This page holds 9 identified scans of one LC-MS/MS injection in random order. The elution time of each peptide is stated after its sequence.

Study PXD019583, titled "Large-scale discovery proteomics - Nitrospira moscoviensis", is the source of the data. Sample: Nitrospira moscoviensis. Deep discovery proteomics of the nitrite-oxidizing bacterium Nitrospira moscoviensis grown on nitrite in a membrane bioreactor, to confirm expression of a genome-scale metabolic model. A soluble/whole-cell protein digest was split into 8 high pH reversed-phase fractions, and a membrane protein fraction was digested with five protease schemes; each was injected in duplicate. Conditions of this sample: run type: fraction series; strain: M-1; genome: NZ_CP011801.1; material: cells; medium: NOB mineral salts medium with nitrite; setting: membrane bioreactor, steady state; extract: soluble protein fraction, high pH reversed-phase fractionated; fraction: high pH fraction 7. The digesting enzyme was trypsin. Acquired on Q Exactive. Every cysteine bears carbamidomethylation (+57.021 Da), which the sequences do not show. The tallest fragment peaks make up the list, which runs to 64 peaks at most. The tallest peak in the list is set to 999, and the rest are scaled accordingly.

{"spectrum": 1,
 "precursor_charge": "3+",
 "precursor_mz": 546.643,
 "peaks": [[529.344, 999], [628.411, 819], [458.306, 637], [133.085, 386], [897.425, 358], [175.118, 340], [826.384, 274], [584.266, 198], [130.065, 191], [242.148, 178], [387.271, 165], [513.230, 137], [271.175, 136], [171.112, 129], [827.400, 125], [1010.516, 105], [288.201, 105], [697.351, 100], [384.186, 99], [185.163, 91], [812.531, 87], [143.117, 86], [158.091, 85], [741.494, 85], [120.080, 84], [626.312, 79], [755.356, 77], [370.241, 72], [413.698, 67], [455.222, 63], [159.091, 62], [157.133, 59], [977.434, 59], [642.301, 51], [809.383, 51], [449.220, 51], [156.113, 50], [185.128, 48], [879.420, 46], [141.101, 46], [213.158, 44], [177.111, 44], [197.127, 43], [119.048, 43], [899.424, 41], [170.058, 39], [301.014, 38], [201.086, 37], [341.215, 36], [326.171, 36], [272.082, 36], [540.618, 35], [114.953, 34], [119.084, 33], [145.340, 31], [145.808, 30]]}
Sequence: APSAQELEAIVAAVLR (confident)
Identified fragments:
529.34 → y5+
628.41 → y6+
458.31 → y4+
897.43 → b9+
175.12 → y1+
826.38 → b8+
584.27 → b6+
242.15 → internal VAA
387.27 → y3+
513.23 → internal PSAQE
271.18 → y2-NH3+
171.11 → internal VA
1010.52 → b10+
288.20 → y2+
697.35 → b7+
384.19 → internal PSAQ
185.16 → internal IV-CO
812.53 → y8+
143.12 → internal VA-CO
158.09 → y1-NH3+
741.49 → y7+
626.31 → internal PSAQEL
370.24 → y3-NH3+
455.22 → b5+
157.13 → internal AI-CO
185.13 → internal AI
879.42 → b9-H2O+
141.10 → a2+
213.16 → internal IV
201.09 → internal EA
341.22 → internal VAAV
Recorded at 104.4 min

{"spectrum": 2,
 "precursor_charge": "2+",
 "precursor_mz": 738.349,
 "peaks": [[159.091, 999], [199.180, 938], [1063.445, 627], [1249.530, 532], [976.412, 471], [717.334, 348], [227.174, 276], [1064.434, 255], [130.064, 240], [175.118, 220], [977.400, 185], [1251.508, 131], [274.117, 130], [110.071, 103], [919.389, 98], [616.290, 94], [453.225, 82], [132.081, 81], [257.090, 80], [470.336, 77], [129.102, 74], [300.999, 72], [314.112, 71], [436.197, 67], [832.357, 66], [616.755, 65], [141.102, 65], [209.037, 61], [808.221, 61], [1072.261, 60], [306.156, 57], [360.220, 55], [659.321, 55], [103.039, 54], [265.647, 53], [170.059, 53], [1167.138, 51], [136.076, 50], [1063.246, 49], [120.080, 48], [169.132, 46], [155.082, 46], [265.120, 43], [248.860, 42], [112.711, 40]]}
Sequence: IIWSGSDTYFMR (confident)
Identified fragments:
159.09 → imm(W)
199.18 → a2+
1063.45 → y9+
1249.53 → y10+
976.41 → y8+
717.33 → y5+
227.17 → b2+
175.12 → y1+
274.12 → internal WS
919.39 → y7+
616.29 → y4+
453.23 → y3+
436.20 → y3-NH3+
832.36 → y6+
616.76 → y10-NH3++
306.16 → y2+
136.08 → imm(Y)
120.08 → imm(F)
Recorded at 77.7 min

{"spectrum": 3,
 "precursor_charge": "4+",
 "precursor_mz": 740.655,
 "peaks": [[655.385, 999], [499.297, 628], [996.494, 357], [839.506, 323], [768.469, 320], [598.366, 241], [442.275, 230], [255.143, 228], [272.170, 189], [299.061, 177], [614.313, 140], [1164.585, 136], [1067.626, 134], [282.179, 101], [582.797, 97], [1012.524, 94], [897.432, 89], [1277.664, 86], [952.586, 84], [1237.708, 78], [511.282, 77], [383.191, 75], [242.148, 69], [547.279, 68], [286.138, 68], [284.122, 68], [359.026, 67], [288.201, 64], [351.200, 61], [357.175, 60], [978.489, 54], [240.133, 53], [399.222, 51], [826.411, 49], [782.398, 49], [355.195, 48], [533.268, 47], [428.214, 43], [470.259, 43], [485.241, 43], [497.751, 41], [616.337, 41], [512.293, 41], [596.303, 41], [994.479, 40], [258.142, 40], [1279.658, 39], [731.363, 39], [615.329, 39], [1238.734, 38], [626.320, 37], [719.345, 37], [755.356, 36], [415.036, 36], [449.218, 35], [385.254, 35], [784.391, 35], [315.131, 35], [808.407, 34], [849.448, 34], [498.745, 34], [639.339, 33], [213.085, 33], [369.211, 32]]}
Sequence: LGADEKPADVPAISTGSLGLDIALGVGGLPR (confident)
Identified fragments:
655.39 → y7+
499.30 → y5+
996.49 → b10+
839.51 → y9+
768.47 → y8+
598.37 → y6+
442.28 → y4+
255.14 → y2-NH3+
272.17 → y2+
614.31 → b6+
1164.59 → b12+
1067.63 → y11+
282.18 → internal PAI
582.80 → b12++
897.43 → b9+
1277.66 → b13+
952.59 → y10+
1237.71 → y13+
383.19 → b8-NH3++
242.15 → b3+
547.28 → b11++
286.14 → internal ADV
284.12 → internal PAD
357.18 → b4+
978.49 → b10-H2O+
240.13 → internal EK-H2O
399.22 → internal LGLD
782.40 → b8+
355.20 → internal EKP
470.26 → internal PAIST
596.30 → b6-H2O+
258.14 → internal EK
1279.66 → b28-NH3++
449.22 → b9++
385.25 → y3+
498.75 → b10++
639.34 → b13++
369.21 → internal PAIS
Recorded at 100.9 min

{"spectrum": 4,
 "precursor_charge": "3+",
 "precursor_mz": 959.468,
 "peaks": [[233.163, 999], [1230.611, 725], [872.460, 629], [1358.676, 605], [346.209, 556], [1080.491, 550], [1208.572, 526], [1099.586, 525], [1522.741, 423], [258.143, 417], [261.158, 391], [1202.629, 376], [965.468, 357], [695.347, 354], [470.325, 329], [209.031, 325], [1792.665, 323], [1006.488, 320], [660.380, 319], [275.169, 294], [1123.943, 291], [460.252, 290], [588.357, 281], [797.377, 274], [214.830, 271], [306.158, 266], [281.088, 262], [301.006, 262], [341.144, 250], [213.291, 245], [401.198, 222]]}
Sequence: IFATARPDQVMQYFKDDATAFNAQK (confident)
Identified fragments:
233.16 → a2+
1230.61 → b11+
872.46 → b8+
1358.68 → b12+
346.21 → y3+
1080.49 → y10+
1208.57 → y11+
1099.59 → b10+
258.14 → y2-NH3+
261.16 → b2+
1202.63 → a11+
965.47 → y9+
660.38 → b6+
275.17 → y2+
460.25 → y4+
341.14 → internal PDQ
Recorded at 89.8 min

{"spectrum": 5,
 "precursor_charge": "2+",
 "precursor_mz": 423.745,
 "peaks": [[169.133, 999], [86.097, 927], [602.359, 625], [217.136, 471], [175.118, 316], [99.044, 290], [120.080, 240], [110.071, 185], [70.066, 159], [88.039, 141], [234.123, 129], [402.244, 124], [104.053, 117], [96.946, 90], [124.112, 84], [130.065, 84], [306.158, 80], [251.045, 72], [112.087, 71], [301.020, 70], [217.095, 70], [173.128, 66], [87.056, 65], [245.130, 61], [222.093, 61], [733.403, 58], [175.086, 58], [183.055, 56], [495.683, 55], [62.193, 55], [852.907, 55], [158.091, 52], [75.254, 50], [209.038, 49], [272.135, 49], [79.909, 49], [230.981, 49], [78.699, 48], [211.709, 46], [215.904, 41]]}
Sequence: LMSILNR (probable)
Identified fragments:
86.10 → imm(L/I)
602.36 → y5+
217.14 → a2+
175.12 → y1+
402.24 → y3+
104.05 → imm(M)
112.09 → imm(R-NH3)
87.06 → imm(N)
245.13 → b2+
733.40 → y6+
158.09 → y1-NH3+
272.14 → y2-NH3+
Recorded at 43.2 min

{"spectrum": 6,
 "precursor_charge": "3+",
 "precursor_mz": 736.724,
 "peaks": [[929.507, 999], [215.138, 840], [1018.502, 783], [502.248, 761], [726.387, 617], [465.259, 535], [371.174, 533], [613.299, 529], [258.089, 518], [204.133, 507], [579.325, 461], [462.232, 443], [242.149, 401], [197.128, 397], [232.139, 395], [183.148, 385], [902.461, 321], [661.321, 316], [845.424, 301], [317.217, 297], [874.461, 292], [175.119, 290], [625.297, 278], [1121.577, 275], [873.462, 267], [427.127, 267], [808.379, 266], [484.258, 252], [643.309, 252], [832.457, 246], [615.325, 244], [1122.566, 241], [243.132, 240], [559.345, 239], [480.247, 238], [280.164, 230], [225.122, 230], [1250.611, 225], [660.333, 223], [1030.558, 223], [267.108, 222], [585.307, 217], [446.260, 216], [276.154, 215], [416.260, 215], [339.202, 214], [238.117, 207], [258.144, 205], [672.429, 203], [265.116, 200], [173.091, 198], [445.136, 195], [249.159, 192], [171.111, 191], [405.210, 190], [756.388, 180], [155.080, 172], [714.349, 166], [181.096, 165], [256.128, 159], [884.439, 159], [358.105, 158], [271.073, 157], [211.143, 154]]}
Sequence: EIGPTYLQLYTPCILEIGK (confident)
Identified fragments:
929.51 → y8+
215.14 → a2+
726.39 → internal PCILEI
465.26 → y8++
371.17 → internal PCI
613.30 → internal PCILE
204.13 → y2+
902.46 → b8+
661.32 → b6+
317.22 → y3+
874.46 → a8+
484.26 → internal PCIL
643.31 → b6-H2O+
832.46 → y7+
243.13 → b2+
559.35 → y5+
480.25 → b5-H2O+
225.12 → b2-H2O+
1030.56 → y9+
446.26 → y4+
238.12 → internal GPT-H2O
672.43 → y6+
405.21 → internal YLQ
756.39 → b7-H2O+
256.13 → internal GPT
884.44 → b8-H2O+
Recorded at 102.0 min

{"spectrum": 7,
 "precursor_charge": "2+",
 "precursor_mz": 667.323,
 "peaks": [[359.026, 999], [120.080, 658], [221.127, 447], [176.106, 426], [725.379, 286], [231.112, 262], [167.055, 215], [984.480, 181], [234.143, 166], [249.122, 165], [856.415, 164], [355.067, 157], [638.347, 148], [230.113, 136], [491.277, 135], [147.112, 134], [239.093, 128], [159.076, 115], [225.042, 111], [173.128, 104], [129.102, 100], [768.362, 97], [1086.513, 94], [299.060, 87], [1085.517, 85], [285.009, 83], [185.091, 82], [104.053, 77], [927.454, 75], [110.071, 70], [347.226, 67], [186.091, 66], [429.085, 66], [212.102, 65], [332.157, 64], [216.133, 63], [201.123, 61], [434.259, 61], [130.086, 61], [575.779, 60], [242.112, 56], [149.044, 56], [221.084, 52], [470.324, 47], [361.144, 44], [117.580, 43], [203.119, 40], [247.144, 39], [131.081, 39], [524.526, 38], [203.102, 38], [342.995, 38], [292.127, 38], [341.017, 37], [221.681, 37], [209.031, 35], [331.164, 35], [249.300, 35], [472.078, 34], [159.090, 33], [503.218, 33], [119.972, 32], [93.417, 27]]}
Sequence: FTTGAMSFGSISK (confident)
Identified fragments:
120.08 → imm(F)
221.13 → a2+
725.38 → y7+
231.11 → b2-H2O+
984.48 → y10+
234.14 → y2+
249.12 → b2+
856.42 → y8+
638.35 → y6+
230.11 → internal TGA
491.28 → y5+
147.11 → y1+
159.08 → internal TG
173.13 → internal SI-CO
129.10 → y1-H2O+
1086.51 → y11+ isotope
1085.52 → y11+
185.09 → internal TT-H2O
104.05 → imm(M)
927.45 → y9+
347.23 → y3+
212.10 → internal TGA-H2O
332.16 → b3-H2O+
216.13 → y2-H2O+
201.12 → internal SI
434.26 → y4+
130.09 → y1-NH3+
131.08 → internal TG-CO
203.10 → internal TT
292.13 → internal SFG
Recorded at 59.4 min

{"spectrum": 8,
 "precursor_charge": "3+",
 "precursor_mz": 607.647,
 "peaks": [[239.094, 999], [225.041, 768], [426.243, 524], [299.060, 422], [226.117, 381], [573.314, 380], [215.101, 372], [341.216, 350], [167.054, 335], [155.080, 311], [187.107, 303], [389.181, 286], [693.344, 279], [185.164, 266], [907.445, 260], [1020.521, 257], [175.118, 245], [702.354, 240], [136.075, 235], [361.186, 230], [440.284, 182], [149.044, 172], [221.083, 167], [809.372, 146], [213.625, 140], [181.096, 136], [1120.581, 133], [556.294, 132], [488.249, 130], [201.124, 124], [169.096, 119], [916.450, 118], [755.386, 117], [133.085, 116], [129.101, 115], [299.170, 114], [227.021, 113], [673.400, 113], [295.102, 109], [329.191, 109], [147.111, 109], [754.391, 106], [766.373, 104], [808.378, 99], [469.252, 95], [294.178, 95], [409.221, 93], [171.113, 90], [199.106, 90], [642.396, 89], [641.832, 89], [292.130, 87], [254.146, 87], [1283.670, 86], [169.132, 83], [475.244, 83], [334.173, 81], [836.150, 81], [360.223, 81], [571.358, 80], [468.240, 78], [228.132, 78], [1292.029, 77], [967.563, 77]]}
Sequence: VDVPGAYVLVDHSFFR (confident)
Identified fragments:
226.12 → internal PGA
215.10 → b2+
187.11 → a2+
389.18 → internal PGAY
693.34 → y5+
907.45 → y7+
1020.52 → y8+
175.12 → y1+
702.35 → b7+
136.08 → imm(Y)
556.29 → y4+
488.25 → internal PGAYV
754.39 → y13++
808.38 → y6+
469.25 → y3+
641.83 → y10++
292.13 → internal GAY
334.17 → internal AYV
468.24 → b5+
Probably co-isolated: VIQVIGPVVDVEFPPGR, 3+, precursor 607.68. Ions: y3+ 329.19, b3+ 341.22, y4+ 426.24, b4+ 440.28, y5+ 573.31, y8+ 916.45
Recorded at 88.4 min

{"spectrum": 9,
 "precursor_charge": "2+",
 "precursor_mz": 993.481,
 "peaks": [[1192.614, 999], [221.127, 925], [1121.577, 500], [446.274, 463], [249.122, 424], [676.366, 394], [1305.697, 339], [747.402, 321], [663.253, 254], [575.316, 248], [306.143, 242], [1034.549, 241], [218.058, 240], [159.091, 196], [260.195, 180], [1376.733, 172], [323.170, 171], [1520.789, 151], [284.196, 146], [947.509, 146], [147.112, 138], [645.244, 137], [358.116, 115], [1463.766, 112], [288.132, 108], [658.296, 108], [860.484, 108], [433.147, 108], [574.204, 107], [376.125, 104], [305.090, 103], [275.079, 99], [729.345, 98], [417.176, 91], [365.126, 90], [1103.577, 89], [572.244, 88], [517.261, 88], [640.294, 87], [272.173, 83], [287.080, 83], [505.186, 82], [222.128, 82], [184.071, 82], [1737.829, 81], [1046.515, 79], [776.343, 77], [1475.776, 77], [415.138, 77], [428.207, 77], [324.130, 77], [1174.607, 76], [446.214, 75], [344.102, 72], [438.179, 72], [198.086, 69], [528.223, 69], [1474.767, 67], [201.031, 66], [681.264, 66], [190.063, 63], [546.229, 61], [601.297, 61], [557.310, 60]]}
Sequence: TFGCGSAIASSSLATEWLK (confident)
Identified fragments:
1192.61 → y11+
221.13 → a2+
1121.58 → y10+
446.27 → y3+
249.12 → b2+
676.37 → y5+
1305.70 → y12+
747.40 → y6+
663.25 → b7-H2O+
575.32 → y4+
306.14 → b3+
1034.55 → y9+
218.06 → internal GC
159.09 → imm(W)
260.20 → y2+
1376.73 → y13+
1520.79 → y15+
947.51 → y8+
147.11 → y1+
1463.77 → y14+
288.13 → b3-H2O+
860.48 → y7+
376.13 → internal CGSA
305.09 → internal CGS
275.08 → internal GCG
417.18 → internal TEW
365.13 → internal FGC
1103.58 → y10-H2O+
287.08 → internal CGS-H2O
505.19 → b5-H2O+
222.13 → a2+ isotope
1737.83 → y17+
1174.61 → y11-H2O+
681.26 → b7+
190.06 → internal GC-CO
557.31 → y4-H2O+
Recorded at 88.7 min